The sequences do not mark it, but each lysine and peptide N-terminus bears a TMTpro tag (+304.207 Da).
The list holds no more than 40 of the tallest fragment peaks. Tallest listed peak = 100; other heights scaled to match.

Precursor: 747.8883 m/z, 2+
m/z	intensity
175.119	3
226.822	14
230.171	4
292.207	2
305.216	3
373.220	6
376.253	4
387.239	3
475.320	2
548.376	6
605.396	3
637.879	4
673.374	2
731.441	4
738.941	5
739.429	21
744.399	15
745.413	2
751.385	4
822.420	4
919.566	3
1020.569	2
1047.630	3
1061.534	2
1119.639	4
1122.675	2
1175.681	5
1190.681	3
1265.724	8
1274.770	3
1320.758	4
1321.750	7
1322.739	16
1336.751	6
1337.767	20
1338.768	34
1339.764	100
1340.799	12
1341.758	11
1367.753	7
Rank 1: ETTDAPVTNSR
Estimated confidence: 90%
Modifications: only the fixed ones
Chemical formula: C55[13C]7H104N16[15N]2O24
Matched intensity: 9%
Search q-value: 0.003
Observed mass: 1493.762 Da
Ion assignments: 175.119 = y1, 305.216 = tag ion, 673.374 = y6, 744.399 = y7, 751.385 = b4, 822.420 = b5, 1061.534 = y10

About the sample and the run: The protease here was trypsin. The mass spectrometer used for acquisition was Orbitrap Fusion Lumos.